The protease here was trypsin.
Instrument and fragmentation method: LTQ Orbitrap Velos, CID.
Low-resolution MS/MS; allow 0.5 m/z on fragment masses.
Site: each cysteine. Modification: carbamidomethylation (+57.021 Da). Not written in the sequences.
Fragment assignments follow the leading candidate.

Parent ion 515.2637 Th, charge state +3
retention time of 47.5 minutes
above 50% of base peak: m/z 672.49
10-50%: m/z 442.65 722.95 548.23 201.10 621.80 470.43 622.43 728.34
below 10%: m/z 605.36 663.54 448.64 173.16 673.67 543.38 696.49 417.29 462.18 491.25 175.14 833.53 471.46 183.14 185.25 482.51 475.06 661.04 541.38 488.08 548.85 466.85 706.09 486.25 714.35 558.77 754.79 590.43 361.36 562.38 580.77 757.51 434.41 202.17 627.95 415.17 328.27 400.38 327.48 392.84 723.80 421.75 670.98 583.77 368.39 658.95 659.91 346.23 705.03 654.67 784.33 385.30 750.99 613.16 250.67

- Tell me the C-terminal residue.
  Arginine, R.

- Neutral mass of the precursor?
  By the relation M = (m/z − 1.00728) × 3, M is 1542.769 Da.

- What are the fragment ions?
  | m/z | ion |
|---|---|
| 175.14 | y1 +R |
| 590.43 | y5 |
| 833.53 | y8 +SGV |
| 548.23 | y10++ +DF |
| 621.80 | y11++ +F |
| 672.49 | y12++ +T |
| 448.64 | y12+++ |
| 722.95 | y13++ +T |
| 201.10 | b2 +VT |
| 728.34 | y7-H2O |
| 663.54 | y12-H2O++ |
| 173.16 | a2 |

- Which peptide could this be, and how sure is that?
  VTTFDFSGVTKADR, 0.99

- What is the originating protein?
  Leucine-rich repeat-containing protein 51 (LRRC51, A0A8D0W330), residues 156 to 169 (not unique: other genes encoding it, 4).

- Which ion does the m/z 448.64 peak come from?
  The ion y12+++ accounts for m/z 448.64: the last 12 residues (TFDFSGVTKADR), charge 3+.

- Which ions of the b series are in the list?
  b2.

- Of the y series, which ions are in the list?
  y1, y5, y8, y10, y11, y12 and y13.